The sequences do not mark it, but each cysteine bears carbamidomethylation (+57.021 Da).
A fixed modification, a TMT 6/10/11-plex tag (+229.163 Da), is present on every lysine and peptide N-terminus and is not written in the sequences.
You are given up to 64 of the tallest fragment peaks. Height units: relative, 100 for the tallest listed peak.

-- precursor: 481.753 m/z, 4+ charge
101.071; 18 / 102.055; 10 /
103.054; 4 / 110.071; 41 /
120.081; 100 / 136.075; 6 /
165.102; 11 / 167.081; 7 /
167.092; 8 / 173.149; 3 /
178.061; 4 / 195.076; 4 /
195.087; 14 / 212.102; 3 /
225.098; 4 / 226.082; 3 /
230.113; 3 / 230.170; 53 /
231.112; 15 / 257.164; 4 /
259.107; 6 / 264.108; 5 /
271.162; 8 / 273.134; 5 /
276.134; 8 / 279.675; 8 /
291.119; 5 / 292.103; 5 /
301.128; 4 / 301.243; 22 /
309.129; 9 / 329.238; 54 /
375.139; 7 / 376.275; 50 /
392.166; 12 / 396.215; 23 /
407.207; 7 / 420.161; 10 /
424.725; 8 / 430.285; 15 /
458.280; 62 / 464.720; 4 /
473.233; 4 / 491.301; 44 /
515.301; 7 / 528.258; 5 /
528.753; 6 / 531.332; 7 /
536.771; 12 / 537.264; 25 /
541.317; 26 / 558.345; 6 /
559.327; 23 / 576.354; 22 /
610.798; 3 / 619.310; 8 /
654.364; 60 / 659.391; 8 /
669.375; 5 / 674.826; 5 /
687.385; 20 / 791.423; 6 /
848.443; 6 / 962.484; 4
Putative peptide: VETQFQNGHYDK 0.99
Modified residues: only the fixed ones | Chemical formula: C80[13C]8H132N20[15N]2O26 | Theoretical neutral mass: 1922.9892 Da | Explained intensity: 81% | Bond coverage: 10 of 11 | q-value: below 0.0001 | Measured neutral mass: 1922.983 Da
Annotated peaks:
120.081 → immonium F
458.280 → b2+
654.364 → y3+
329.238 → b1+
230.170 → cleaved tag
376.275 → y1+
491.301 → y2+
110.071 → immonium H
541.317 → b3-H2O+
537.264 → y7-NH3++
559.327 → b3+
396.215 → y4++
301.243 → a1+
687.385 → b4+
101.071 → immonium Q
430.285 → a2+
195.087 → int. GH
536.771 → y7-H2O++
102.055 → immonium E
309.129 → int. NGH
167.092 → int. GH-CO
619.310 → y8++
424.725 → y5++
659.391 → a4+
276.134 → int. QF
531.332 → a3+
791.423 → y4+
848.443 → y5+
136.075 → immonium Y
669.375 → b4-H2O+
273.134 → int. HY-CO
674.826 → y9-NH3++
473.233 → y6-NH3++
962.484 → y6+
301.128 → int. HY
230.113 → int. TQ
212.102 → int. TQ-H2O
610.798 → y8-NH3++

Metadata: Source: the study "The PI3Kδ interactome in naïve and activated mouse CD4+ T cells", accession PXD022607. Source organism: Mus musculus. Peptides were generated by digestion with trypsin. Spectra were recorded on Q Exactive Plus using HCD fragmentation.